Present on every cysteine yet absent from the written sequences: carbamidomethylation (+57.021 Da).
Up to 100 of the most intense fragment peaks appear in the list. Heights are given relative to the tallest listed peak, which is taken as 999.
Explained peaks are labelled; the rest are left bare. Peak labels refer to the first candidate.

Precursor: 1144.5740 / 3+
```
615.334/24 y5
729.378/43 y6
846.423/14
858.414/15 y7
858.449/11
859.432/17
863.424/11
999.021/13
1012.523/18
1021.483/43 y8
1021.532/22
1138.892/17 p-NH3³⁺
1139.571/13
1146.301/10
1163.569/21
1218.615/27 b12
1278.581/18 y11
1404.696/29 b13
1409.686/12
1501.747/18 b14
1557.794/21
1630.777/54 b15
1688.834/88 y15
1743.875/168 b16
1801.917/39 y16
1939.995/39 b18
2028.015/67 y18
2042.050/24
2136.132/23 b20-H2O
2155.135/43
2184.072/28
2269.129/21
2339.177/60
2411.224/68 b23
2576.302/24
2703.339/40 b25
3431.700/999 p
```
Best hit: GKPSGPM[Oxidation]LVATYWPELPVTIDAAYENPLEEK
ID confidence: good
Intensity explained: 83%; Observed mass: 3430.700 Da; Stretches of unproven order: G1-Y12, P17-V18, T19-I20, D21-A23, P27-K31

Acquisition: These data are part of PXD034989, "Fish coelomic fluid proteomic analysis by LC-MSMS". The peptides result from digestion with trypsin. Measurements were performed with timsTOF Pro as the instrument.